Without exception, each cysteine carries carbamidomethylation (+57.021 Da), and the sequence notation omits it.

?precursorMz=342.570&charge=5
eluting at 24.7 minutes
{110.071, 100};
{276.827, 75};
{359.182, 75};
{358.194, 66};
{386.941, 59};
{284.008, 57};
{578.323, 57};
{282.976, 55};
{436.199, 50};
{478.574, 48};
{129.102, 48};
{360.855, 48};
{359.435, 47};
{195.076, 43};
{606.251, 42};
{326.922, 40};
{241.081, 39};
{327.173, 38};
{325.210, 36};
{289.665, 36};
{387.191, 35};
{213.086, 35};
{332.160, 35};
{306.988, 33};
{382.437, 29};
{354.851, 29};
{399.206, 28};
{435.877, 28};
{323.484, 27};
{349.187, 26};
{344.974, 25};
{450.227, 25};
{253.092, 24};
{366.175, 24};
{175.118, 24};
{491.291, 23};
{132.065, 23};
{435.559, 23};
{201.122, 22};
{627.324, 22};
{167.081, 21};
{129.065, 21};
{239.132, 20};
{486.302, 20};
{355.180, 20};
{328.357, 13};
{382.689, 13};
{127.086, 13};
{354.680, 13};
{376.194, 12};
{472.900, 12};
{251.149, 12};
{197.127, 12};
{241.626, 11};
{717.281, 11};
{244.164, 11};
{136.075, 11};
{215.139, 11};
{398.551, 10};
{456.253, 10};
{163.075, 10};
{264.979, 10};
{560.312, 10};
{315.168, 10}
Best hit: EEQELHDIHSTRSK (99%)
PTMs: none
Molecular formula: C70H113N23O27
Calculated monoisotopic mass: 1707.8176 Da
Cleavages seen: 7 of 13
Protein: Neuronal membrane glycoprotein M6-a (GPM6A, P51674)
Residues: 258-271
Organism: Homo sapiens
Neutral mass: 1707.814 Da
Residues the ladder does not order: E1-E4, T11-K14
Ion assignments: 110.071 is Imm-H, 129.102 is y1-H2O, 239.132 is y6³⁺, 241.081 is b2-H2O, 276.827 is y7³⁺, 289.665 is y5²⁺, 315.168 is y8³⁺, 349.187 is y6-H2O²⁺, 358.194 is y6²⁺, 360.855 is y9³⁺, 366.175 is internal LHD, 398.551 is y10³⁺, 491.291 is y4, 560.312 is y5-H2O, 578.323 is y5

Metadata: The sample was taken from Homo sapiens. The proteins underwent trypsin digestion. The method of fragmentation was HCD.